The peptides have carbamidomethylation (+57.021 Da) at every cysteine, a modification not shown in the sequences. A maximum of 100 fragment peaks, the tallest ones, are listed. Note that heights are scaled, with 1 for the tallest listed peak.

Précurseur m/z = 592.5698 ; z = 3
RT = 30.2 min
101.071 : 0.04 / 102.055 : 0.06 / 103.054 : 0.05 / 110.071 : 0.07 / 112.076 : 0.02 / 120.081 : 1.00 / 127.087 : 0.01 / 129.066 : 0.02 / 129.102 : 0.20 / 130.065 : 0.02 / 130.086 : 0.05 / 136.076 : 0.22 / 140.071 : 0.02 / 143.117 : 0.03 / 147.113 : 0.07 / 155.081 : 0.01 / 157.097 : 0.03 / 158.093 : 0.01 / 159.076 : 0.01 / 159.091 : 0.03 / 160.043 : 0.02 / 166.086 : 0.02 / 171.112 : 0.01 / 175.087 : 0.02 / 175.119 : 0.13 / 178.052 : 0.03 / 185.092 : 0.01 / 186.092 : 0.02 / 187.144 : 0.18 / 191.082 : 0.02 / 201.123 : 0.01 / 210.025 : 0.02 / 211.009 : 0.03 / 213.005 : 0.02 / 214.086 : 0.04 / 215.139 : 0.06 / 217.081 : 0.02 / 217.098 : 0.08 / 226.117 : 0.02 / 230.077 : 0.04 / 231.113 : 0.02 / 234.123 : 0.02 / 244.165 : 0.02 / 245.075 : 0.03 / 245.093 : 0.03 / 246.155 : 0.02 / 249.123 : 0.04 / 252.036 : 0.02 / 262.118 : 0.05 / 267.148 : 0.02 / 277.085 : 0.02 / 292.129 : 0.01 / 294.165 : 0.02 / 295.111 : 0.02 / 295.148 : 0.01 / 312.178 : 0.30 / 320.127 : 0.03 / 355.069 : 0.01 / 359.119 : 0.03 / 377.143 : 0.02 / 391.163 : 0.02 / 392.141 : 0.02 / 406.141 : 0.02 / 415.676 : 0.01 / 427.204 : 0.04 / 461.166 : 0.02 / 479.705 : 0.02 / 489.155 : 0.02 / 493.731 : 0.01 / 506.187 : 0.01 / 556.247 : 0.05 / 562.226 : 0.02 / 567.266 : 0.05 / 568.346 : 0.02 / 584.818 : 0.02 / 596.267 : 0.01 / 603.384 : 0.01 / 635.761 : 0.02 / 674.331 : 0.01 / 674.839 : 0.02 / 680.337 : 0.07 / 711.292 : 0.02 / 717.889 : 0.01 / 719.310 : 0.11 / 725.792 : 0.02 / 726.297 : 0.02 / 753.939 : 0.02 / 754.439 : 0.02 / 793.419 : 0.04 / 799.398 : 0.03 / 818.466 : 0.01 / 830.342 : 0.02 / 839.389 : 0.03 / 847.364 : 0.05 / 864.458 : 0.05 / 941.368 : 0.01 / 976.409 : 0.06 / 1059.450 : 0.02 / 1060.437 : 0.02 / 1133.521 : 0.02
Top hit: FNDEFM[Oxidation]EQYEDHR 0.99
PTMs: oxidation on M6 | Elemental formula: C76H102N20O28S | Intensity explained: 57% | Backbone bonds with an ion: 11 of 12 | Measured neutral mass: 1774.688 Da | Residues the ladder does not order: F1-N2
Explained peaks: y1 at 175.119, y2 at 312.178, y3 at 427.204, y4 at 556.247, y5 at 719.310, y6 at 847.364, y7 at 976.409, y8++ at 562.226, y9++ at 635.761, b2 at 262.118, b3 at 377.143, b4 at 506.187, y1-NH3 at 158.093, y2-H2O at 294.165, y2-NH3 at 295.148, y6-NH3 at 830.342, y6-NH3++ at 415.676, y7-H2O++ at 479.705, y8-CH4SO at 1059.450, b2-NH3 at 245.093, b4-NH3 at 489.155, a2 at 234.123, int. DE-CO at 217.081, int. ND at 230.077, int. DE at 245.075, int. M[Oxidation]E at 277.085, int. QY at 292.129, int. FM[Oxidation] at 295.111, int. NDE at 359.119, imm(Q) at 101.071, imm(E) at 102.055, imm(H) at 110.071, imm(F) at 120.081, imm(Y) at 136.076

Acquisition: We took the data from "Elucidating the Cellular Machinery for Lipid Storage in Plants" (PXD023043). Sample origin: Nicotiana benthamiana. Sample details: material: leaf GFP affinity capture eluate; extract: GFP-Trap pull-down, in-gel trypsin digest. The digestion used trypsin. Spectra from Q Exactive.